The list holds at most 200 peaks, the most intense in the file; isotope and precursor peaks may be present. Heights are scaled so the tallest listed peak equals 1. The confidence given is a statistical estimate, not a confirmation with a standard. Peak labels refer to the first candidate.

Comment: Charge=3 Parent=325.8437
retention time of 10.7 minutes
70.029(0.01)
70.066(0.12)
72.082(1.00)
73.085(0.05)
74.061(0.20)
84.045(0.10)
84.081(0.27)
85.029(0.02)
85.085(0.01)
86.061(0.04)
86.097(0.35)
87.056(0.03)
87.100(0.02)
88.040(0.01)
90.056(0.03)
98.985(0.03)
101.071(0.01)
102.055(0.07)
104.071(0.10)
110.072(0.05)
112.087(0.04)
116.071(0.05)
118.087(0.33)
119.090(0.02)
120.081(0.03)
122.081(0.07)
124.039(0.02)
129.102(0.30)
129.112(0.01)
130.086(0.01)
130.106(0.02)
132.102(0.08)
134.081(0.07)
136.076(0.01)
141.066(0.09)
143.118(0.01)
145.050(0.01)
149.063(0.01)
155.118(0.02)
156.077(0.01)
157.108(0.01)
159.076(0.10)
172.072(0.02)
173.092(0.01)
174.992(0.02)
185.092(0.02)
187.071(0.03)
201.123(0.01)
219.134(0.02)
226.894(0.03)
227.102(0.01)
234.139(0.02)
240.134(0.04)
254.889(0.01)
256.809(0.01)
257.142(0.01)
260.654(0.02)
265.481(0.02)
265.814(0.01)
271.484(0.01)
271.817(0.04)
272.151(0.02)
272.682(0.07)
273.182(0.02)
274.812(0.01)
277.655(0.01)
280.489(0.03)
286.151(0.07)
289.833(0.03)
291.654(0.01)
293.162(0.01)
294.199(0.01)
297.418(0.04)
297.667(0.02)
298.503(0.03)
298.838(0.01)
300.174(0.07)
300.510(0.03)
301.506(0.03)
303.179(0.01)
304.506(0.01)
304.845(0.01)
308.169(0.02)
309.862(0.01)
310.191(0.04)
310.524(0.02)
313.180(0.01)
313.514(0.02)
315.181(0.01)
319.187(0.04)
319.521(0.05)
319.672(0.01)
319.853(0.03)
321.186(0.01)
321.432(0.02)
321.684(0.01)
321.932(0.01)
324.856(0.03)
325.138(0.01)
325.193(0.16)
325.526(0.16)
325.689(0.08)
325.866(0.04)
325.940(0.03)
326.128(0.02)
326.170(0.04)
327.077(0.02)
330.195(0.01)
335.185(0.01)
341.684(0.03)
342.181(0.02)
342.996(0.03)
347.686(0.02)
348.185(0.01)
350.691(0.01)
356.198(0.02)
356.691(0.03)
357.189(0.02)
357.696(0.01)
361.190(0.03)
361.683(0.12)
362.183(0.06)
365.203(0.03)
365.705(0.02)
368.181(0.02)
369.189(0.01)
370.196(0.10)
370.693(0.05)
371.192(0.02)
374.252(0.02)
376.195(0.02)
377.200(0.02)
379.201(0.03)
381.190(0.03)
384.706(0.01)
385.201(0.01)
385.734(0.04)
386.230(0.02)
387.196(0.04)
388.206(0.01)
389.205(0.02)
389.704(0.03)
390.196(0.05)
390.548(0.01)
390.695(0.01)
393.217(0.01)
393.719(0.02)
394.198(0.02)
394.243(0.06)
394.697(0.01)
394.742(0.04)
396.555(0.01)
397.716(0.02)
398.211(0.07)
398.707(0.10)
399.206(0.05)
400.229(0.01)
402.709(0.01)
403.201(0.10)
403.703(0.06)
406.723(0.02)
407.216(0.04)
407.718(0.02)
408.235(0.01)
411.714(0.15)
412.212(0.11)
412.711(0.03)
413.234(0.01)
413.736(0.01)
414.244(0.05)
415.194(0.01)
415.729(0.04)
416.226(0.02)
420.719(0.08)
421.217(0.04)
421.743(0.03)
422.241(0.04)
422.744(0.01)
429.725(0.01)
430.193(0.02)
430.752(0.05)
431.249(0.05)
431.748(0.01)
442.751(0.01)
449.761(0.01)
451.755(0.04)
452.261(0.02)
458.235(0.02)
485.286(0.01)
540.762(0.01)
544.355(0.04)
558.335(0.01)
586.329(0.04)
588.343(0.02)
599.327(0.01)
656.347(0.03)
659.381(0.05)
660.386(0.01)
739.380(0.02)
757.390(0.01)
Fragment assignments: 118.09 y1+ +V | 219.13 y2+ +T | 377.20 y4+ +GT | 286.15 b2+ +RE | 414.24 b3+ +K | 485.29 b4+ +A | 599.33 b5+ +N | 656.35 b6+ +G | 757.39 b7+ +T | 379.20 b7++ | 429.73 b8++ +T | 201.12 y2-H2O+ | 234.14 b4-H2O++ | 291.65 b5-NH3++ | 319.67 b6-H2O++ | 739.38 b7-H2O+ | 370.20 b7-H2O++ | 370.69 b7-NH3++ | 420.72 b8-H2O++ | 129.11 a1+ | 72.08 imm. V | 74.06 imm. T | 84.05 imm. E-H2O | 84.08 imm. K-NH3 | 87.06 imm. N | 102.06 imm. E | 112.09 imm. R-NH3 | 73.09 imm. V isotope | 85.09 imm. K-NH3 isotope | 119.09 y1+ isotope | 371.19 b7-NH3++ isotope | 421.22 b8-H2O++ isotope
Plausible peptides:
1) REKANGTTV: 90%
Modifications: none | Theoretical neutral mass: 974.5145 Da | Share of listed intensity explained: 32% | Order taken from the database: R1-E2

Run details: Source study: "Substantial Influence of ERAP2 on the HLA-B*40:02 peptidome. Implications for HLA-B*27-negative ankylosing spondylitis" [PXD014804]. The biological material was derived from Homo sapiens. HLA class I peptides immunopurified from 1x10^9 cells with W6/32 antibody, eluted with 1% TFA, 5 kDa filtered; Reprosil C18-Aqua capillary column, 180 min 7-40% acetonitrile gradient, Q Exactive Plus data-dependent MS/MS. Recorded for this sample: strain: HMy2.C1R transfected with HLA-B*40:02; material: B lymphoblastoid cells; extract: HLA class I-bound peptides (W6/32 immunoaffinity, acid elution). The samples were not digested with a protease. The method of fragmentation was HCD.